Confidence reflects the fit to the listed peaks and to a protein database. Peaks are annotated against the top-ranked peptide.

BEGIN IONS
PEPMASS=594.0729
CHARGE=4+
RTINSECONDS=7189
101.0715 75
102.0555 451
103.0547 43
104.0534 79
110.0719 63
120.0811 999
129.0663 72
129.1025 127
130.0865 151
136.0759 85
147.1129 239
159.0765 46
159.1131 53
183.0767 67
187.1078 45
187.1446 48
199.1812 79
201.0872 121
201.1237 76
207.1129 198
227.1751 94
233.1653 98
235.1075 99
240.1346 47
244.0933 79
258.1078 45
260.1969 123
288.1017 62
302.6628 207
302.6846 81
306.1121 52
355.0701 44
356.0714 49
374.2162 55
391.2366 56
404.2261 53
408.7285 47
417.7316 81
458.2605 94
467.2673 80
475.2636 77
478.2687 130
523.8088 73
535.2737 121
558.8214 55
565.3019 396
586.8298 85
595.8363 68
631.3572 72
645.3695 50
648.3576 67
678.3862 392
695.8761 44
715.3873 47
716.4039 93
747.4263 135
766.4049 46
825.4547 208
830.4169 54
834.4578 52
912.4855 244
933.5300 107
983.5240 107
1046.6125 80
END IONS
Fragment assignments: internal-GA-CO at 101.0715, imm(E) at 102.0555, imm(M) at 104.0534, imm(H) at 110.0719, imm(F) at 120.0811, internal-GA at 129.0663, y1-H2O at 129.1025, y1-NH3 at 130.0865, y1 at 147.1129, internal-AS at 159.0765, internal-VS-CO at 159.1131, internal-AE-H2O at 183.0767, internal-VS at 187.1078, internal-AE at 201.0872, internal-LS at 201.1237, internal-SF-CO at 207.1129, internal-SF at 235.1075, internal-GAE at 258.1078, y2 at 260.1969, internal-SSM-H2O at 288.1017, internal-SSM at 306.1121, b7^2+ at 374.2162, y3 at 391.2366, y7-H2O^2+ at 404.2261, b8-H2O^2+ at 408.7285, b8^2+ at 417.7316, b9-H2O^2+ at 458.2605, b9^2+ at 467.2673, y4 at 478.2687, b10^2+ at 523.8088, b5 at 535.2737, y5 at 565.3019, b12-H2O^2+ at 586.8298, b12^2+ at 595.8363, b13^2+ at 631.3572, b6 at 648.3576, y6 at 678.3862, b14^2+ at 695.8761, b7 at 747.4263, y7 at 825.4547, b8 at 834.4578, y8 at 912.4855, b9 at 933.5300, y9 at 983.5240, b10 at 1046.6125
Proposed sequence: RPSGHLVSVLSGAEASFLSSMIK (99%)
Bond coverage: 17 of 22 | Observed mass: 2372.262 Da

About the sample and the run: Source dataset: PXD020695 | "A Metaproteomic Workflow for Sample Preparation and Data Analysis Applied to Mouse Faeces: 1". Protein cleavage by trypsin. Fragmentation: HCD; instrument: Q Exactive HF.